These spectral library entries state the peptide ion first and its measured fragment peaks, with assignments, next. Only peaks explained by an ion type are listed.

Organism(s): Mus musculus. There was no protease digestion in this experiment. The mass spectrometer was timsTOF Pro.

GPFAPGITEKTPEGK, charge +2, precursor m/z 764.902
274.155	16	a3
302.147	62	b3
430.226	106	y4
470.241	23	b5
531.271	43	y5
640.342	67	b7
659.363	50	y6
727.393	113	y14-H2O²⁺
788.397	63	y7
889.453	163	y8
981.511	30	b10-NH3
1002.546	38	y9
1059.543	116	y10
1099.565	62	b11
1139.576	38	y11-NH3
1156.614	999	y11
1227.653	289	y12
1528.791	875	precursor
Confidence: high